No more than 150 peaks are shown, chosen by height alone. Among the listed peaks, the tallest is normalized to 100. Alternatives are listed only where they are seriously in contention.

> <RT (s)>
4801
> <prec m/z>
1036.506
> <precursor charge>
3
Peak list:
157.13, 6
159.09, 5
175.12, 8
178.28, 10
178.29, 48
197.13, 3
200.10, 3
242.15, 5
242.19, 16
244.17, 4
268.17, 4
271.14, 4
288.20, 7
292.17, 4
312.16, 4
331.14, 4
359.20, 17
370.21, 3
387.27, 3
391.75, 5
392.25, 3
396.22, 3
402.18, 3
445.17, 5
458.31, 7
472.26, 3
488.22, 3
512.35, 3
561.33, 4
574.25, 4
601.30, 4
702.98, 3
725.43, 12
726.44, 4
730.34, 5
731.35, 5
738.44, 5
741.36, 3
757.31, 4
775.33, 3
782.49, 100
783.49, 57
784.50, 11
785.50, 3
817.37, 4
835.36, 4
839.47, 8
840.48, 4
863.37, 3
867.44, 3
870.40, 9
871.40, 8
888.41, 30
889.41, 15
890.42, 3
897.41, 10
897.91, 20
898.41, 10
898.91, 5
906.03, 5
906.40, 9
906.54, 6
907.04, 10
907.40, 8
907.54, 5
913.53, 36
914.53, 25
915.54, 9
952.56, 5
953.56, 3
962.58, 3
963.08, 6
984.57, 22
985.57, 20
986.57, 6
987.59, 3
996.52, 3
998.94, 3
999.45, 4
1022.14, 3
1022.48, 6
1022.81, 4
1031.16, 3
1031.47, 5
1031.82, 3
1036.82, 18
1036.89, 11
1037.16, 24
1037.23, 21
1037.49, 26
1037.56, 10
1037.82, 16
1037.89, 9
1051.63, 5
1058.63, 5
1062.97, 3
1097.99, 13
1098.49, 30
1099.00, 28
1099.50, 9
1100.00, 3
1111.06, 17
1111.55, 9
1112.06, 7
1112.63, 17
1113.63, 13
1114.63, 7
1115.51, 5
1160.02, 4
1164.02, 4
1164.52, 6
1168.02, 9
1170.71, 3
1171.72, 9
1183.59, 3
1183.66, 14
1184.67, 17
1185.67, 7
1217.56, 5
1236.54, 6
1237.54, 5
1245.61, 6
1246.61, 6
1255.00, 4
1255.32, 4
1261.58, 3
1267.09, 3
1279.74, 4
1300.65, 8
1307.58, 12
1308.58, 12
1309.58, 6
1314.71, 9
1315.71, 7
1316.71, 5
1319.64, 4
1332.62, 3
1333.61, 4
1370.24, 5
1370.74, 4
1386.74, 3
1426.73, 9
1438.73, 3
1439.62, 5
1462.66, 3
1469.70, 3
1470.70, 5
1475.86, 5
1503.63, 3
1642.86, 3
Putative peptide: ITAWEESAPEFAEFNAMAQAMPGGIAVIR
ID confidence: near certain, 99%
Close rivals: n/a
Molecular formula: C139H211N35O42S2 | Theoretical neutral mass: 3106.4892 Da | Intensity explained: 42% | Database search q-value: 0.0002 | Protein: Antitoxin HigA (higA, P67701) | Taxon: Escherichia coli
Labelled peaks:
imm(W): 159.09
y1: 175.12
b2-18: 197.13
int. GIA: 242.15
b3-18: 268.17
int. AQA: 271.14
y2: 288.20
int. MAQ: 331.14
y3: 387.27
y8(2+): 391.75
y8(2+) M+1: 392.25
int. PGGIA: 396.22
int. AMAQ: 402.18
int. WEE: 445.17
y4: 458.31
b4: 472.26
int. TAWE: 488.22
int. PEFAE: 574.25
b5: 601.30
b6: 730.34
b6 M+1: 731.35
y8: 782.49
y8 M+1: 783.49
y8 M+2: 784.50
y8 M+3: 785.50
b7: 817.37
b8-18: 870.40
b8-18 M+1: 871.40
b8: 888.41
b8 M+1: 889.41
b8 M+2: 890.42
y9: 913.53
y9 M+1: 914.53
y9 M+2: 915.54
y10: 984.57
y10 M+1: 985.57
y10 M+2: 986.57
y11: 1112.63
y11 M+1: 1113.63
y11 M+2: 1114.63
y12: 1183.66
y12 M+1: 1184.67
y12 M+2: 1185.67
b11: 1261.58
y13: 1314.71
y13 M+1: 1315.71
y13 M+2: 1316.71
b12: 1332.62
b12 M+1: 1333.61

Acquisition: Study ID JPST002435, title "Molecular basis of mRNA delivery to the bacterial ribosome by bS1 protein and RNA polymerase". Origin (species): Escherichia coli. Recorded for this sample: fraction: peptide SEC fraction 6. Protein cleavage by trypsin. MS instrument: Orbitrap Fusion Lumos | fragmentation: HCD.